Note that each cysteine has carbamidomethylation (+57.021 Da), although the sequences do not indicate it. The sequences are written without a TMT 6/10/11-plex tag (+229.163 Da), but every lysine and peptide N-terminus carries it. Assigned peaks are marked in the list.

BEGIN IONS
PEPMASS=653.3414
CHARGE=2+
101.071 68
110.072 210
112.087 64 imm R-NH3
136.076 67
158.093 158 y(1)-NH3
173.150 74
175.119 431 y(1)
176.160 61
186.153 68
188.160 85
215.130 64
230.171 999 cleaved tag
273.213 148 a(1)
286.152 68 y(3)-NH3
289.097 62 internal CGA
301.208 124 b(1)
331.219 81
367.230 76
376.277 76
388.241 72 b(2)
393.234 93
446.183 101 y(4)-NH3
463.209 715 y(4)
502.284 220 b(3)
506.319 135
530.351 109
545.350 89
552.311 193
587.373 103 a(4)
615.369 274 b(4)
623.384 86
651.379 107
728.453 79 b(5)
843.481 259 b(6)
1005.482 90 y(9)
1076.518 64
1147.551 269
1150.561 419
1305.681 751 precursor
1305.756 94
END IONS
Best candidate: ASNLLDCGAR, probability 99%
Theoretical neutral mass: 1304.6710 Da; Explained intensity: 65%; Bond coverage: 7 of 9; Source protein: Protein PRR14L (PRR14L, Q5THK1); Location: 1073-1082; Stretches of unproven order: C7-A9

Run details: organism=Homo sapiens. The sample: strain: iPSC line with NKX2-1 GFP and SFTPC tdTomato reporters; material: iPSC-derived alveolar epithelial type 2 cells; genotype: doxycycline-inducible KRAS G12D in AAVS1; extract: whole proteome; tmt mix: doxycycline vs vehicle. The peptides result from digestion with trypsin. Mass spectrometer: Q Exactive HF-X. Multiply charged fragments may be listed at their singly charged m/z, since the data were charge-deconvoluted.